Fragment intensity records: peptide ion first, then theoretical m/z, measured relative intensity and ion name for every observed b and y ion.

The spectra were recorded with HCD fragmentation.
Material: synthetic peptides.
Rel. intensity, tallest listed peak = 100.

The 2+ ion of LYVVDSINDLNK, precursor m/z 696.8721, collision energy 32
277.155   100 (b2)
1017.521   48 (y9)
918.453   46 (y8)
1116.589   36 (y10)
376.223   24 (b3)
803.426   22 (y7)
603.310   15 (y5)
261.156   10 (y2)
374.240   8 (y3)
489.267   7 (y4)
716.394   7 (y6)
1279.653   4 (y11)
147.113   2 (y1)
475.292   1 (b4)
590.318   1 (b5)
509.264   1 (y9++)
677.350   1 (b6)
1019.504   1 (b9)

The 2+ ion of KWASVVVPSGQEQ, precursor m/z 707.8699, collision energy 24
645.284   100 (y6)
770.456   72 (b7)
671.388   20 (b6)
744.352   16 (y7)
147.076   13 (y1)
276.119   7 (y2)
572.319   7 (b5)
1268.663   6 (b12)
1139.621   6 (b11)
634.835   4 (b12++)
954.541   2 (b9)
386.219   2 (b3)
843.421   2 (y8)
461.199   2 (y4)
548.231   2 (y5)
1011.562   1 (b10)
473.251   1 (b4)
570.314   1 (b11++)
867.509   1 (b8)
404.178   1 (y3)
315.182   1 (b2)
1029.521   1 (y10)
942.489   1 (y9)
1100.558   1 (y11)
434.258   1 (b8++)
385.732   1 (b7++)
506.285   1 (b10++)
477.774   1 (b9++)

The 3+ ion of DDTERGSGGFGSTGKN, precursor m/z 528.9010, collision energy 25
563.278   100 (y6)
677.821   77 (y14++)
875.349   50 (b9)
506.257   33 (y5)
231.061   32 (b2)
419.225   29 (y4)
627.297   22 (y13++)
318.177   19 (y3)
355.677   19 (y7++)
438.178   14 (b9++)
511.712   12 (b10++)
1022.417   12 (b10)
540.223   12 (b11++)
133.061   12 (y1)
818.328   9 (b8)
710.347   9 (y7)
562.776   8 (y12++)
761.306   8 (b7)
253.632   6 (y5++)
282.143   6 (y6++)
1079.439   5 (b11)
824.390   4 (y9)
735.334   4 (y15++)
332.109   4 (b3)
767.368   4 (y8)
583.739   3 (b12++)
617.253   3 (b5)
261.156   3 (y2)
210.116   3 (y4++)
384.188   3 (y8++)
726.821   3 (b15++)
412.698   3 (y9++)
674.274   3 (b6)
381.157   2 (b7++)
409.667   2 (b8++)
968.443   1 (y11)

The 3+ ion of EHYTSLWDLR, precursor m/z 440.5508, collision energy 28
589.309   100 (y4)
288.203   99 (y2)
403.230   65 (y3)
175.119   27 (y1)
430.172   26 (b3)
267.109   21 (b2)
618.252   20 (b5)
731.336   16 (b6)
295.158   10 (y4++)
531.220   9 (b4)

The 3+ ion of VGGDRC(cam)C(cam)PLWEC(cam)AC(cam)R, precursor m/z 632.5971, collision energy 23
695.260   100 (y5)
881.339   99 (y6)
508.226   57 (b9++)
601.266   52 (b10++)
566.217   49 (y4)
1015.445   38 (b9)
441.173   32 (y6++)
898.858   32 (y14++)
406.187   22 (y3)
665.787   22 (b11++)
451.684   22 (b8++)
805.308   21 (b7)
546.242   20 (y8++)
403.158   18 (b7++)
870.347   10 (y13++)
335.150   7 (y2)
1091.476   7 (y8)
994.423   6 (y7)
175.119   5 (y1)
348.134   5 (y5++)
157.097   5 (b2)
1201.524   5 (b10)
283.612   4 (y4++)
745.802   3 (b12++)
645.277   3 (b6)
1330.567   3 (b11)
784.323   2 (y11++)
329.146   2 (b4)
781.321   2 (b13++)
841.836   1 (y12++)

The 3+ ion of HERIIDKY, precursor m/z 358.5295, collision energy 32
382.706   100 (b6++)
182.081   41 (y1)
212.109   37 (b3++)
764.405   28 (b6)
423.210   25 (b3)
325.193   23 (b5++)
267.109   19 (b2)
268.651   18 (b4++)
536.294   16 (b4)
446.754   13 (b7++)
649.378   9 (b5)
310.176   5 (y2)
425.203   3 (y3)
468.761   2 (y7++)
538.287   1 (y4)

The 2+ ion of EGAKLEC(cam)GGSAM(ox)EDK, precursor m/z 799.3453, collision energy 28
1099.403   100 (y10)
970.360   82 (y9)
1212.487   80 (y11)
670.795   69 (y12++)
499.287   61 (b5)
810.330   53 (y8)
734.824   53 (y14++)
262.140   47 (y2)
628.330   37 (b6)
147.113   31 (y1)
386.203   30 (b4)
706.313   28 (y13++)
538.218   16 (y4)
391.182   16 (y3)
753.308   16 (y7)
1451.578   16 (b14)
788.361   15 (b7)
609.255   14 (y5)
258.108   12 (b3)
1060.473   11 (b11)
1336.551   10 (b13)
696.287   10 (y6)
726.292   8 (b14++)
989.436   7 (b10)
187.071   7 (b2)
845.382   6 (b8)
902.404   6 (b9)
1207.508   5 (b12)
1340.582   5 (y12)

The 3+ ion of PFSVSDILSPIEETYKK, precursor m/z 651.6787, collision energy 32
1007.541   100 (y8)
504.274   94 (y8++)
633.288   91 (b6)
1094.573   64 (y9)
746.372   51 (b7)
797.404   50 (y6)
547.790   38 (y9++)
910.488   27 (y7)
245.128   25 (b2)
332.160   20 (b3)
1207.657   19 (y10)
668.361   18 (y5)
539.319   16 (y4)
718.388   13 (y12++)
147.113   11 (y1)
928.488   10 (y16++)
275.208   10 (y2)
431.229   10 (b4)
854.954   8 (y15++)
438.271   8 (y3)
859.456   8 (b8)
518.261   6 (b5)
761.904   5 (y13++)
604.332   4 (y10++)
455.748   3 (y7++)
946.488   3 (b9)
660.874   3 (y11++)
1320.741   3 (y11)
811.438   2 (y14++)
1522.800   2 (y13)
399.206   2 (y6++)
1435.768   1 (y12)

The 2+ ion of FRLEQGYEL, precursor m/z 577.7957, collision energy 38
731.383   100 (b6)
132.102   47 (y1)
894.447   35 (b7)
546.303   33 (b4)
674.362   23 (b5)
1023.489   22 (b8)
304.177   13 (b2)
417.261   3 (b3)
261.145   3 (y2)
337.685   2 (b5++)
366.195   2 (b6++)

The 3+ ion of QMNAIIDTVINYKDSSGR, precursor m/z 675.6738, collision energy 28
734.376   100 (y13++)
677.833   47 (y12++)
790.918   42 (y14++)
883.458   29 (y16++)
926.433   19 (y8)
826.436   18 (y15++)
620.320   17 (y11++)
1039.517   15 (y9)
649.326   10 (y6)
521.231   10 (y5)
406.204   9 (y4)
260.106   9 (b2)
520.262   9 (y9++)
812.390   8 (y7)
463.720   5 (y8++)
569.796   5 (y10++)
948.978   5 (y17++)
445.186   4 (b4)
1138.585   4 (y10)
1354.660   3 (y12)
374.149   3 (b3)
136.073   3 (imm(Y))
1239.633   3 (y11)
406.698   2 (y7++)
558.270   2 (b5)
1467.744   2 (y13)
175.119   1 (y1)
232.140   1 (y2)
325.167   1 (y6++)
319.172   1 (y3)

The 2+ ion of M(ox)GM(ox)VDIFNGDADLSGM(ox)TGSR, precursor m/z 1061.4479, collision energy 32
352.100   100 (b3)
566.195   55 (b5)
205.064   36 (b2)
1443.617   34 (y14)
1182.505   33 (y12)
711.309   30 (y7)
824.393   30 (y8)
1296.548   27 (y13)
451.168   26 (b4)
1010.457   23 (y10)
319.172   21 (y3)
420.220   20 (y4)
624.277   19 (y6)
939.420   14 (y9)
175.119   13 (y1)
679.279   13 (b6)
1556.701   10 (y15)
1671.728   10 (y16)
1125.484   8 (y11)
826.347   6 (b7)
262.151   4 (y2)
1770.796   3 (y17)

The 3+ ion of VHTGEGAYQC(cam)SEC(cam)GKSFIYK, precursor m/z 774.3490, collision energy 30
237.135   100 (b2)
1042.956   81 (y18++)
310.176   42 (y2)
992.432   32 (y17++)
652.305   24 (b7)
147.113   17 (y1)
1378.613   16 (y11)
1218.582   16 (y10)
338.182   16 (b3)
1002.508   15 (y8)
657.361   15 (y5)
815.368   14 (b8)
899.400   12 (y15++)
842.477   11 (y7)
943.427   11 (b9)
501.758   9 (y8++)
835.371   9 (y13++)
1131.550   9 (y9)
689.810   9 (y11++)
1506.672   8 (y12)
423.260   7 (y3)
963.922   6 (y16++)
949.893   6 (b17++)
1669.735   5 (y13)
570.329   5 (y4)
785.456   4 (y6)
753.839   3 (y12++)
408.188   3 (b8++)
609.795   3 (y10++)

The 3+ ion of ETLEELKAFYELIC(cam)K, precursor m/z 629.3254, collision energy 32
307.143   100 (y2)
1043.523   74 (y8)
771.897   64 (y12++)
662.354   55 (y5)
825.417   54 (y6)
533.312   50 (y4)
828.439   44 (y13++)
420.228   39 (y3)
972.486   34 (y7)
586.313   34 (y9++)
642.855   27 (y10++)
707.376   26 (y11++)
231.098   19 (b2)
147.113   14 (y1)
1171.618   12 (y9)
878.963   9 (y14++)
413.212   7 (y6++)
914.483   5 (b8)
344.182   4 (b3)
1284.702   3 (y10)
1061.551   3 (b9)
267.159   2 (y4++)
473.224   2 (b4)
1413.745   2 (y11)

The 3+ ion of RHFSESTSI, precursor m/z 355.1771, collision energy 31
132.102   100 (y1)
110.071   89 (imm(H))
294.167   82 (b2)
657.310   64 (b5)
264.638   63 (b4++)
441.236   43 (b3)
329.159   40 (b5++)
528.268   40 (b4)
221.121   28 (b3++)
219.134   24 (y2)
744.342   16 (b6)
372.675   13 (b6++)